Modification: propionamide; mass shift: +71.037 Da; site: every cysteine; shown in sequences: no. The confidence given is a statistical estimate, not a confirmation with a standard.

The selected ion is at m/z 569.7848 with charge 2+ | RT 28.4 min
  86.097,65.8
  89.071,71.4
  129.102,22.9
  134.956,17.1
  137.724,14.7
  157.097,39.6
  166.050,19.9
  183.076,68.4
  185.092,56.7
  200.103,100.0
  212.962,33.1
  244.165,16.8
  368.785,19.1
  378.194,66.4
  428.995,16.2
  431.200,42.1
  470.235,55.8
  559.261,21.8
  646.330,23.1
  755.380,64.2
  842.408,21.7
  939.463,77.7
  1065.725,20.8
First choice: AQPSPVQHQF [0.99]
Modifications: none
Molecular formula: C51H75N15O15
Mass error: -1.5 ppm
Source protein: Acyl-coenzyme A thioesterase 8 (ACOT8, F6RWU6)
Residues: 129-138
Taxon: Bos taurus
Measured neutral mass: 1137.555 Da
Peptide ends: one end was not made by the enzyme
Annotation: 200.103 (b2); 939.463 (y8); 183.076 (b2-NH3); 378.194 (y6 2+); 755.380 (y6); 185.092 (internal-PS); 470.235 (y8 2+); 431.200 (y3); 157.097 (internal-PS-CO); 646.330 (internal-PSPVQH); 559.261 (y4); 842.408 (y7)

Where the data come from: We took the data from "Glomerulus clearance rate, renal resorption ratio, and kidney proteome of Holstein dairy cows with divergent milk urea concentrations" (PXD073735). Sample species: Bos taurus. Sample details: strain: German Holstein; material: kidney cortex and medulla; medium: total mixed ration, 15% crude protein. Proteolysis was carried out with trypsin. Note that the instrument was Q Exactive HF.